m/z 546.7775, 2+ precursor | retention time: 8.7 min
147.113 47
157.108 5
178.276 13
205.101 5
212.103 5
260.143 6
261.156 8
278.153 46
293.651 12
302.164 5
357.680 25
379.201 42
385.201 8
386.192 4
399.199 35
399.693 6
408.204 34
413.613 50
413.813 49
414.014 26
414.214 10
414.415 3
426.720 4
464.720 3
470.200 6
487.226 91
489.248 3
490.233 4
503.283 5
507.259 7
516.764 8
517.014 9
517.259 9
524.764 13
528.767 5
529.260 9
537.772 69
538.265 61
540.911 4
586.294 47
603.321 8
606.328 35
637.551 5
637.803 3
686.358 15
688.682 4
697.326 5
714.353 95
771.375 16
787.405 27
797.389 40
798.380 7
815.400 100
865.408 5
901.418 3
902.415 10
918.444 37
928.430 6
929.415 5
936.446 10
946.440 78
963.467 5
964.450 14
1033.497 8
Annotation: 147.113 [y1], 260.143 [y2-H2O], 278.153 [y2], 293.651 [b6(2+)], 357.680 [b7(2+)], 379.201 [y3], 399.199 [b8-H2O(2+)], 399.693 [b8-NH3(2+)], 408.204 [b8(2+)], 464.720 [b9-H2O(2+)], 470.200 [b5-NH3], 487.226 [b5], 489.248 [y4-H2O], 490.233 [y4-NH3], 507.259 [y4], 537.772 [prec-H2O(2+)], 538.265 [prec-NH3(2+)], 586.294 [b6], 606.328 [y5], 686.358 [a7], 697.326 [b7-NH3], 714.353 [b7], 787.405 [a8], 797.389 [b8-H2O], 798.380 [b8-NH3], 815.400 [b8], 865.408 [y8], 918.444 [a9], 928.430 [b9-H2O], 929.415 [b9-NH3], 936.446 [y9], 946.440 [b9]
Leading candidate: RASGDVQTMK
Probability correct: 99%
Mods: none
Explained intensity: 75%
Protein match: DENN domain-containing protein 4C (DENND4C, Q5VZ89)
Position in protein: 1611-1620
Species: Homo sapiens
Measured neutral mass: 1091.540 Da
Order not fixed by the main ion series: S3-D5

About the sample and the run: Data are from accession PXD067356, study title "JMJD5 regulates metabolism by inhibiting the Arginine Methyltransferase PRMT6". The study's record names Homo sapiens and Mus musculus. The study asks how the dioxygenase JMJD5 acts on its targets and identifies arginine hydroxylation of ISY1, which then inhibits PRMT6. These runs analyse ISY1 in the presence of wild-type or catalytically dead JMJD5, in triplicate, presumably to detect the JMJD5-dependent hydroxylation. Recorded for this sample: genotype: JMJD5 wild type. Protein cleavage by trypsin. Instrument: Orbitrap Fusion Lumos; fragmentation: HCD.